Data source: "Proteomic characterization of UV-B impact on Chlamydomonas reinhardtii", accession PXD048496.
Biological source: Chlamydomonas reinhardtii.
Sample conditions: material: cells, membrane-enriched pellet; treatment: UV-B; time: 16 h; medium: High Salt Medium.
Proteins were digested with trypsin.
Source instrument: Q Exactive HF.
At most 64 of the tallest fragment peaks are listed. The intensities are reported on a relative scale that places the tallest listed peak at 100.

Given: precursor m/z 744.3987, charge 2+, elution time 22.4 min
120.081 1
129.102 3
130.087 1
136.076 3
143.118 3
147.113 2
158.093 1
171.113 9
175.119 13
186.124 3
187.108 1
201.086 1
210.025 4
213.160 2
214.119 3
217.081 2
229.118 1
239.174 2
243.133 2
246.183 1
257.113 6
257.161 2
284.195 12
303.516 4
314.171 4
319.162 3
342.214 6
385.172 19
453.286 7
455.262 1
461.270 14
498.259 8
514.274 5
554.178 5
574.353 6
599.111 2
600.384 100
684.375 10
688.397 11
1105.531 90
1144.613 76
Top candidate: AVLVC[Carbamidomethyl]EQNISQVK (99%)
Precursor error: +1.0 ppm
From protein: Phosphodiesterase (CHLRE_07g342350v5, A0A2K3DKM3)
Stretches of unproven order: A1-V2, C5-Q7, S10-Q11
Fragment ions: 147.113 -> y1; 246.183 -> y2; 461.270 -> y4; 574.353 -> y5; 688.397 -> y6; 1105.531 -> y9; 171.113 -> b2; 284.195 -> b3; 129.102 -> y1-H2O; 130.087 -> y1-NH3; 143.118 -> a2